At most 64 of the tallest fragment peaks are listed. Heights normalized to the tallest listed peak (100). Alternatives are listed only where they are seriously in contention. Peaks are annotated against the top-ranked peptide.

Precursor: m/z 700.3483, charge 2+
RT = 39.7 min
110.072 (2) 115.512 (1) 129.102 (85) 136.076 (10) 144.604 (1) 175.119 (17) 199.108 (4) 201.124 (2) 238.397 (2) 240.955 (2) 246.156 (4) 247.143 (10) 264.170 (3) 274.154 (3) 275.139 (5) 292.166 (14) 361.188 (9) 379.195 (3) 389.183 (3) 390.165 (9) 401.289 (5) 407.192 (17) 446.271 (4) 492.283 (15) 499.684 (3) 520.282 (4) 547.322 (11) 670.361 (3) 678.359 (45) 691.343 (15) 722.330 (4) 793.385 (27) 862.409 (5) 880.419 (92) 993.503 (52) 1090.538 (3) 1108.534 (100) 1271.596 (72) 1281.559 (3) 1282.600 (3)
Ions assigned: 175.119 y1 +R, 246.156 y2 +A, 446.271 y4 +SI, 547.322 y5 +T, 678.359 y6 +M, 793.385 y7 +D, 880.419 y8 +S, 993.503 y9 +I, 1108.534 y10 +D, 1271.596 y11 +Y, 292.166 b2 +KY, 407.192 b3 +D, 520.282 b4 +I, 722.330 b6 +SD, 862.409 y8-H2O, 274.154 b2-H2O, 275.139 b2-NH3, 389.183 b3-H2O, 390.165 b3-NH3, 264.170 a2, 379.195 a3, 492.283 a4, 691.343 p-H2O++, 201.124 internal IS, 136.076 imm(Y)
Top candidate: KYDISDMTSIAR [almost certain, 99%]
Elemental formula: C59H98N16O21S; Error: +0.5 ppm; Share of listed intensity explained: 80%; Bond coverage: 10 of 11; Source protein: Beta-1,3-galactosyl-O-glycosyl-glycoprotein beta-1,6-N-acetylglucosaminyltransferase 3 (GCNT3, O95395); Species: Homo sapiens

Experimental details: Derived from Homo sapiens. Fragmentation = HCD.